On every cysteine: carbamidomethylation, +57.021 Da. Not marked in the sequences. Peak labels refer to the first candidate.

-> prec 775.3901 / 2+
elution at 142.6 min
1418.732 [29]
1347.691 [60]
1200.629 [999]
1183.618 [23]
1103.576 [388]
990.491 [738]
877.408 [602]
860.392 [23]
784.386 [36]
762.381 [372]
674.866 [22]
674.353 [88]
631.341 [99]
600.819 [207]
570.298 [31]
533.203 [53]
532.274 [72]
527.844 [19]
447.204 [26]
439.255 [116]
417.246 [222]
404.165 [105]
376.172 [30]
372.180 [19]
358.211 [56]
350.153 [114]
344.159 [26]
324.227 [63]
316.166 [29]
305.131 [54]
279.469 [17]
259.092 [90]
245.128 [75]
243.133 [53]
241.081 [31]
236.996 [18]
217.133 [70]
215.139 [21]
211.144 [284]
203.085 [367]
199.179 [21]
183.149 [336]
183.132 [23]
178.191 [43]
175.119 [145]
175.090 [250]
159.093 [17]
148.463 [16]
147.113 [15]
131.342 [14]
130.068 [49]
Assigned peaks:
175.090 a2
175.119 y1
183.149 internal PL-CO
203.085 b2
211.144 internal PL
215.139 internal LE-CO
217.133 internal FP-CO
243.133 internal LE
245.128 internal FP
316.166 internal AFP
324.227 internal PLL
350.153 b3
358.211 internal FPL
417.246 y3
439.255 internal PLLD
447.204 b4
532.274 y4
570.298 internal PLLDM
600.819 y10++
631.341 y5
674.353 y11++
762.381 y6
877.408 y7
990.491 y8
1103.576 y9
1200.629 y10
1347.691 y11
1418.732 y12
Interpretation: MAFPLLDMVDLER
Confidence: 0.99
Chemical formula: C69H112N16O20S2; Precursor error: -1.5 ppm; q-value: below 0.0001; Protein match: Haloacid dehalogenase-like hydrolase domain-containing 5 (HDHD5, Q9BXW7); Location: 162-174; Measured neutral mass: 1548.766 Da; Residues the ladder does not order: L11-E12

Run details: The biological source of the sample is Homo sapiens. Sample conditions: material: retinal pigment epithelium, organelle-enriched fraction; clinical group: no AMD (Minnesota Grading System stage 1). Enzyme: trypsin. For these measurements the instrument was Orbitrap Fusion Lumos.